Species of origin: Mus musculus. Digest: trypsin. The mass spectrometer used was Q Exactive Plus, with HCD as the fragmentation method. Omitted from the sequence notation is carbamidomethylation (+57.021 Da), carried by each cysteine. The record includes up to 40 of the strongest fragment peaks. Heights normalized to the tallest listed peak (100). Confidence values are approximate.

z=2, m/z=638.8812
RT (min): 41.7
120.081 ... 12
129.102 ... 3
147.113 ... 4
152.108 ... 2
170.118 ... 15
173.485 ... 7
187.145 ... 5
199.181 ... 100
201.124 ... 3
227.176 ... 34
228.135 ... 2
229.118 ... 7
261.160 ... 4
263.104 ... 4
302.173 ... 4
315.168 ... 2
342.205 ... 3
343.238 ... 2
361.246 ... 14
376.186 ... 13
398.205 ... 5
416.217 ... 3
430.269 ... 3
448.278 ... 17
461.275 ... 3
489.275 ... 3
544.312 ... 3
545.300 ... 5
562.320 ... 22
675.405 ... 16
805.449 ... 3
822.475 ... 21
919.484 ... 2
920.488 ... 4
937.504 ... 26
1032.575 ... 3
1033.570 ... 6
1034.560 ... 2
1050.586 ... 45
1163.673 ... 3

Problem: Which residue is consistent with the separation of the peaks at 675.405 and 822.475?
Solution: Measured gap 147.070 versus residue mass 147.068: a match to phenylalanine (F).

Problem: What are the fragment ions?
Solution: 199.18 (a2); 1050.59 (y8); 227.18 (b2); 937.50 (y7); 562.32 (y4); 822.48 (y6); 448.28 (y3); 675.41 (y5); 361.25 (y2); 376.19 (internal LDF); 120.08 (F immonium); 229.12 (internal LD); 1033.57 (y8-NH3); 545.30 (y4-NH3); 398.21 (internal NSK(+86.04)-H2O); 263.10 (internal DF); 302.17 (internal SK(+86.04)); 147.11 (y1); 261.16 (internal FL); 1163.67 (y9); 416.22 (internal NSK(+86.04)); 489.28 (internal ILDF); 129.10 (y1-H2O); 342.21 (internal ILD); 1032.58 (y8-H2O); 805.45 (y6-NH3); 430.27 (y3-H2O); 201.12 (internal LD-CO); 544.31 (y4-H2O); 315.17 (internal LNS); 228.14 (internal LN); 343.24 (y2-H2O); 919.48 (y7-H2O)

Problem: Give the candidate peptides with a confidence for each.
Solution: LILDFLNSK(+86.04)K (prob. 90%)

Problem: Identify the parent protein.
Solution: WD repeat-containing protein 47 (Wdr47, Q8CGF6), residues 17 to 26.

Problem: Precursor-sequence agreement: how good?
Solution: The calculated m/z equals 638.8792; accordingly, the error equals +3.1 ppm.

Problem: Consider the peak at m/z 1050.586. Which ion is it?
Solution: m/z 1050.586 = y8; the last 8 residues (LDFLNSKK), charge 1+.

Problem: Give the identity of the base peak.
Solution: m/z 199.181 is identified as a2, representing the first 2 residues (LI), charge 1+, minus CO.